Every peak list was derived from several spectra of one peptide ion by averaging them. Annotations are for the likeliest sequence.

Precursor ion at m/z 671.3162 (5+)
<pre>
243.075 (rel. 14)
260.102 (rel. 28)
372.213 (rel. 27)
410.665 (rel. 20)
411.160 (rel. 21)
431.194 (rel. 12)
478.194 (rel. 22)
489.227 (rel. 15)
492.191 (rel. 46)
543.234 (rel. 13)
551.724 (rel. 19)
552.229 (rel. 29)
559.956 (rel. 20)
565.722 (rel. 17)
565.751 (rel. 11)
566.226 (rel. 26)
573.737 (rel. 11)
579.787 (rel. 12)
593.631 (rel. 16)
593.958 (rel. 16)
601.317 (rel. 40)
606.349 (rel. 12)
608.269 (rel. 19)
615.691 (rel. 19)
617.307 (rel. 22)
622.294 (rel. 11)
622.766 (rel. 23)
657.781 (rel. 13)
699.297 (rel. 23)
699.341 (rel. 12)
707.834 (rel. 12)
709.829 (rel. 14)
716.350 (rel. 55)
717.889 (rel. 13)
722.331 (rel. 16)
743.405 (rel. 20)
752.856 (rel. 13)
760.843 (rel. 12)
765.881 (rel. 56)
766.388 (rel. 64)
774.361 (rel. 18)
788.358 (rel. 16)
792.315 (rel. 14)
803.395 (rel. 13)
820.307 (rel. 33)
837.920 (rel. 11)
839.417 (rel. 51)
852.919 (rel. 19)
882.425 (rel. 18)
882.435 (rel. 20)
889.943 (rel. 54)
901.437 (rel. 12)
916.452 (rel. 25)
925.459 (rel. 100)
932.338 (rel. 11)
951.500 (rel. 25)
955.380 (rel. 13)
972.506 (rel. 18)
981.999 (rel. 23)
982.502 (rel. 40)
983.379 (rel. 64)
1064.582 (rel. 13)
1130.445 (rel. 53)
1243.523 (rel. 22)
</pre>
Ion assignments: 606.349 -> y(5)+; 743.405 -> y(6)+ +H; 372.213 -> y(6)++; 951.500 -> y(8)+ +AH; 1064.582 -> y(9)+ +I; 601.317 -> y(10)++ +H; 716.350 -> y(12)++ +DD; 765.881 -> y(13)++ +V; 839.417 -> y(14)++ +F; 559.956 -> y(14)+++; 889.943 -> y(15)++ +T; 593.631 -> y(15)+++; 925.459 -> y(16)++ +A; 617.307 -> y(16)+++; 981.999 -> y(17)++ +I; 707.834 -> y(12)-NH3++; 916.452 -> y(16)-H2O++; 243.075 -> b(2)-H2O+; 593.958 -> y(15)+++ isotope; 766.388 -> y(13)++ isotope; 982.502 -> y(17)++ isotope
Best candidate: MQ(deam)PGYDHSYYFIATFVDDHIAHHAQFLK (good, 90%)
Modified residues: deamidation on Q2
Elemental formula: C157H214N38O43S
Cleavages seen: 11 of 27
Residues whose order the peaks leave open: M1-F11, A21-H22, A24-K28

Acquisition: The sample comes from Zea mays. These are CID spectra.